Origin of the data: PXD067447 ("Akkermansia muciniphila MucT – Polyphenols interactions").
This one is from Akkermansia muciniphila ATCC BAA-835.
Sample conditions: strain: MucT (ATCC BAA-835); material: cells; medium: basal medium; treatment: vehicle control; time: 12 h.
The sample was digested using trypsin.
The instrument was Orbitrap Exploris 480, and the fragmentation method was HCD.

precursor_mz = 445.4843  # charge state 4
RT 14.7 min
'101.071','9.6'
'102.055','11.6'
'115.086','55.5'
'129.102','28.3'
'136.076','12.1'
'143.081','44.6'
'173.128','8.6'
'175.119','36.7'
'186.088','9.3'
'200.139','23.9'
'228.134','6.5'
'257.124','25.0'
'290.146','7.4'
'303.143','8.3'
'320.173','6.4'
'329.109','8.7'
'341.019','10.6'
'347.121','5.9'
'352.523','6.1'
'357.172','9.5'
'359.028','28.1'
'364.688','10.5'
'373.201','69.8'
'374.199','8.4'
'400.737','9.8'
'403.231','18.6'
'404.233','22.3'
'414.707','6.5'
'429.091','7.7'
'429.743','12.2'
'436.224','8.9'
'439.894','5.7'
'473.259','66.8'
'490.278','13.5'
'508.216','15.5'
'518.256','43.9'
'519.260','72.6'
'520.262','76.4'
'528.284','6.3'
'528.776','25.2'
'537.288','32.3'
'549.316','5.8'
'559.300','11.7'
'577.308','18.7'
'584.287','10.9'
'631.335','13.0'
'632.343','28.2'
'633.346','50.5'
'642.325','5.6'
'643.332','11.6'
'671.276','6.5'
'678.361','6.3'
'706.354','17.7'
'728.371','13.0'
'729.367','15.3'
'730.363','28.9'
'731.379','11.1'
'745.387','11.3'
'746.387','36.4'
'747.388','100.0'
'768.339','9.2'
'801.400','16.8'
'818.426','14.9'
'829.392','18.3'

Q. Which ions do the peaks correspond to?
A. 175.119 y1 +R | 290.146 y2 +D | 373.201 y6^2 | 429.743 y7^2 +I | 473.259 y8^2 +S | 537.288 y9^2 +Q | 320.173 b2 +YR | 490.278 b4 +LG | 577.308 b5 +S | 706.354 b6 +E | 728.371 y6-NH3 | 364.688 y6-NH3^2 | 528.284 y9-H2O^2 | 528.776 y9-NH3^2 | 303.143 b2-NH3 | 559.300 b5-H2O | 549.316 a5 | 678.361 a6 | 101.071 Imm-Q | 102.055 Imm-E | 136.076 Imm-Y

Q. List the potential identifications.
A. YRLGSEQSIPTRTDR
Estimated confidence: 99%
Further peaks fit a co-eluting peptide: AANIDLDR (2+, m/z 444.23): 143.081 b2 | 257.124 b3 | 403.231 y3 | 518.256 y4 | 745.387 y6